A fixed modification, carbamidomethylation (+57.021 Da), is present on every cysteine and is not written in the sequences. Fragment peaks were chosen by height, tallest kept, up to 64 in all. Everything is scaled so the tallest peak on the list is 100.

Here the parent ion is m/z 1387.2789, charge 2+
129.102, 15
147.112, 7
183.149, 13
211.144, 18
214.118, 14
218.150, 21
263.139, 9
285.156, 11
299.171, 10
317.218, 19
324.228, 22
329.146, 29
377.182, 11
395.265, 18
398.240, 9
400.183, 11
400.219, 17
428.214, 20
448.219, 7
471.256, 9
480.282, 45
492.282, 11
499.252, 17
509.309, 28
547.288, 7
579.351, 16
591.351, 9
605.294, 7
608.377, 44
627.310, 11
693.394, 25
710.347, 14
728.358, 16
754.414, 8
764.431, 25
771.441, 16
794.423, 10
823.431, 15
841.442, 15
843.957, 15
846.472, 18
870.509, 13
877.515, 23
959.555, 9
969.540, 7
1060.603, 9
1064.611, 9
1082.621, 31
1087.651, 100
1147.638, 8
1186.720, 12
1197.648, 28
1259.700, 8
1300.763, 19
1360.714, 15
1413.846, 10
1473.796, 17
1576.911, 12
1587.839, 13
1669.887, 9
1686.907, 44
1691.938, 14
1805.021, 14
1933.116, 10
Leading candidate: GGVDVAQTLKLDYINVPILANVYVAK (prob. 99%)
Modifications: none | Chemical formula: C128H209N31O37 | Monoisotopic mass: 2772.5426 Da | Precursor mass error: +0.2 ppm | Matched intensity: 90% | Neutral mass: 2772.543 Da | Order not fixed by the main ion series: G1-V3, P17-I18
What each peak is: 129.102 y1-H2O; 147.112 y1; 183.149 int. PI-CO; 211.144 int. PI; 214.118 b3; 218.150 y2; 263.139 int. VY; 285.156 int. ANV; 299.171 int. VAQ; 317.218 y3; 324.228 int. PIL; 329.146 b4; 377.182 int. NVY; 395.265 int. PILA; 398.240 int. LANV; 400.219 a5; 428.214 b5; 448.219 int. ANVY; 471.256 a6; 480.282 y4; 499.252 b6; 509.309 int. PILAN; 579.351 y5; 608.377 int. PILANV; 627.310 b7; 693.394 y6; 710.347 b8-H2O; 728.358 b8; 764.431 y7; 794.423 b15++; 823.431 b9-H2O; 841.442 b9; 843.957 b16++; 846.472 y15++; 877.515 y8; 969.540 b10; 1064.611 b11-H2O; 1082.621 b11; 1087.651 y10; 1147.638 b22++; 1186.720 y11; 1197.648 b12; 1300.763 y12; 1360.714 b13; 1413.846 y13; 1473.796 b14; 1576.911 y14; 1587.839 b15; 1669.887 b16-NH3; 1686.907 b16; 1691.938 y15; 1805.021 y16; 1933.116 y17

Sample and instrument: Source species: Prevotella intermedia ATCC 25611 = DSM 20706. Sample conditions: strain: ATCC 25611; medium: brain-heart infusion and tryptic soy broth with hemin, vitamin K and cysteine; time: 24 h growth. Digested with trypsin. Instrument used: Orbitrap Fusion Lumos.